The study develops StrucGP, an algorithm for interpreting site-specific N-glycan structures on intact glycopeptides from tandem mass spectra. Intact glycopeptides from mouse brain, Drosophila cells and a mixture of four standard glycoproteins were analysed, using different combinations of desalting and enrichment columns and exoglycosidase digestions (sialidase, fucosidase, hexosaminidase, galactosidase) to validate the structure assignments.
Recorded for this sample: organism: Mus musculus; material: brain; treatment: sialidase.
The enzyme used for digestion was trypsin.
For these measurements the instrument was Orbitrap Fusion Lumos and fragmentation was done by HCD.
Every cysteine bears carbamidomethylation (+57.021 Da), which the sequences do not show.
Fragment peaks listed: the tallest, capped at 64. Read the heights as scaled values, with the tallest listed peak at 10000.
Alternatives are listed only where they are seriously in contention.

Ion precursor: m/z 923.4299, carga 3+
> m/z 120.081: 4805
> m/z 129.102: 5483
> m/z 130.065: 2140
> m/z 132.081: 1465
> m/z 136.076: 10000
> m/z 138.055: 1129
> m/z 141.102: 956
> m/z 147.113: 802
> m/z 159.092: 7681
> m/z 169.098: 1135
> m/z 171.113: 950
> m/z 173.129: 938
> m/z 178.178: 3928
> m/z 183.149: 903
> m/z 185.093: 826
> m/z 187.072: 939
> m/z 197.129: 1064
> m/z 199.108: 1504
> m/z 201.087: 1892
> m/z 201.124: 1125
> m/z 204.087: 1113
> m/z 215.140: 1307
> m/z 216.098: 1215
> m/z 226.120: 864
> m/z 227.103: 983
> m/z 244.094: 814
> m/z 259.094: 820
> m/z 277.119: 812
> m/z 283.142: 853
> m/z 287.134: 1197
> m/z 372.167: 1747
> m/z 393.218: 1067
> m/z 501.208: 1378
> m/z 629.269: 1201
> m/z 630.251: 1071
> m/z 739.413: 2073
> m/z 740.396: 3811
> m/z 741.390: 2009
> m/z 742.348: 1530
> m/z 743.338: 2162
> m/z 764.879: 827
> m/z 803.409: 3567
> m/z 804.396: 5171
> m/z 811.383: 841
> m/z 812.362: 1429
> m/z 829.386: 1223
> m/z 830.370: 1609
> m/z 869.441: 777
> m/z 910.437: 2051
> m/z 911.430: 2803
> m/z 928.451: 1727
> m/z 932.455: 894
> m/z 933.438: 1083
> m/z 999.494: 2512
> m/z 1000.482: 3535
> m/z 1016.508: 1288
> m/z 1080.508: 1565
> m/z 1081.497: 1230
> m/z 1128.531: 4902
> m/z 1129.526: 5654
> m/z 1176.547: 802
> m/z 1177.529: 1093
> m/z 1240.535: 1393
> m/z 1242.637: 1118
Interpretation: AYHEQLSVAEITNACFEPAN(+0.98)QM(+15.99)VK with an M+1 precursor - very low, 35%; or AYHEQLSVAEITN(+0.98)ACFEPANQ(+0.98)M(+15.99)VK - very low, 30%; or AYHEQLSVAEITN(+0.98)ACFEPAN(+0.98)QM(+15.99)VK - very low, 20%
Precursor neutral mass: 2767.268 Da (M+1 peak)
Peak identities for the first candidate: 147.113: y1; 393.218: y3; 804.396: y7; 933.438: y8; 1080.508: y9; 1240.535: y10; 372.167: b3; 501.208: b4; 629.269: b5; 742.348: b6; 829.386: b7; 928.451: b8; 999.494: b9; 1128.531: b10; 129.102: y1-H2O; 740.396: y7-CH4SO; 869.441: y8-CH4SO; 1016.508: y9-CH4SO; 811.383: b7-H2O; 812.362: b7-NH3; 910.437: b8-H2O; 911.430: b8-NH3; 287.134: TNA internal; 120.081: immonium F; 136.076: immonium Y; 1129.526: b10 13C